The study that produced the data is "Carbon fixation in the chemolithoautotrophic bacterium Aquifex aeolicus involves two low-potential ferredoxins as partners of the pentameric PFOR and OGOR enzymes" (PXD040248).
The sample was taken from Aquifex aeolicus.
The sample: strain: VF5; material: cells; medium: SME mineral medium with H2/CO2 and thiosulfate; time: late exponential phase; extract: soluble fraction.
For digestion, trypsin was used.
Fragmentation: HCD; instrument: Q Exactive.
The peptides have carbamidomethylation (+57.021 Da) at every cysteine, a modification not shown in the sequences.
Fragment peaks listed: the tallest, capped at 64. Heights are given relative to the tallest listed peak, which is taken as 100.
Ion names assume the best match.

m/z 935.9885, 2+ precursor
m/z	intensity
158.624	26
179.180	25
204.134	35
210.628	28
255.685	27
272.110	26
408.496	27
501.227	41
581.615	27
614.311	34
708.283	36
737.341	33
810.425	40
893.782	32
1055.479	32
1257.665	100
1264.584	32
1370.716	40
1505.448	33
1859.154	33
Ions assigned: 204.134 is y2 | 501.227 is b5 | 614.311 is b6 | 810.425 is b8 | 1257.665 is y12 | 1370.716 is y13
Sequence: KEAGDLPVCNLGSVNLGK (tentative, 60%)